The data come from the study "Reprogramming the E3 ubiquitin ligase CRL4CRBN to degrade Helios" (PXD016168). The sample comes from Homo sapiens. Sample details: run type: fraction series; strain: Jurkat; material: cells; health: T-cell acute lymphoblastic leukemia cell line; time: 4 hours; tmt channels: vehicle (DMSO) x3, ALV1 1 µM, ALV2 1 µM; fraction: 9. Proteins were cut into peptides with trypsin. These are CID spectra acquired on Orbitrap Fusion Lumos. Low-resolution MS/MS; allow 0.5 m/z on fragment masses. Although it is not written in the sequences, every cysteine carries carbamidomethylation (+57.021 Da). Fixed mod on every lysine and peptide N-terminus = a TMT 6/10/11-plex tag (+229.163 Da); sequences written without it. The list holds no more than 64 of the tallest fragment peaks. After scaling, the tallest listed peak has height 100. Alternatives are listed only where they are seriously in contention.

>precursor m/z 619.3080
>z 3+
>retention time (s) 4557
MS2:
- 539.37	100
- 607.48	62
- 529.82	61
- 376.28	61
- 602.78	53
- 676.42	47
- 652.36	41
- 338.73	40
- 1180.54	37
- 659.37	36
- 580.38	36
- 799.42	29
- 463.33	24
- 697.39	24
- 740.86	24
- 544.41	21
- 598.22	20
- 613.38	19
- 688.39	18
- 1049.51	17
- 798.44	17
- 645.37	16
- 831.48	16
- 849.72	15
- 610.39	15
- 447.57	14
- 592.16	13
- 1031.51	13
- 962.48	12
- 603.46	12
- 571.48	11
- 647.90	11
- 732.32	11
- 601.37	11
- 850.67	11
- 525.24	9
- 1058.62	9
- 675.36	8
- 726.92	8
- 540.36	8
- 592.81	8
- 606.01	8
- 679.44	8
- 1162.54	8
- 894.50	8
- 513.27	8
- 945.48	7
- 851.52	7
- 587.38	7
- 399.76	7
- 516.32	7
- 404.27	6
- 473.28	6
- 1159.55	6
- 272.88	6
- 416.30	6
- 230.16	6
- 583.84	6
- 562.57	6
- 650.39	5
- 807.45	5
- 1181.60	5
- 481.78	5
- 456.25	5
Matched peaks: y1 376.28, y2 539.37, y3 676.42, y3(2+) 338.73, y4 807.45, y4(2+) 404.27, y5 894.50, y5(2+) 447.57, y7(2+) 602.78, b4 652.36, b5 799.42, b6 962.48, b6(2+) 481.78, b7 1049.51, b7(2+) 525.24, b8 1180.54, b9(2+) 659.37, b10(2+) 740.86, b7-18 1031.51, b7-18(2+) 516.32, b8-18 1162.54, b9-18(2+) 650.39, y10(2+) or b10-18(2+) 732.32, precursor-18(3+) 613.38, y2 M+1 540.36, b8 M+1 1181.60
Potential peptides:
#1 YGSDFYSMHYK (0.99)
Modifications: only the fixed ones
Formula: C81[13C]8H124N16[15N]2O23S
Monoisotopic mass: 1854.9017 Da
Error: +0.3 ppm
Share of listed intensity explained: 53%
Protein: Archaemetzincin-2 (AMZ2, Q86W34)
Species: Homo sapiens
Observed mass: 1854.902 Da
Residues the ladder does not order: Y1-D4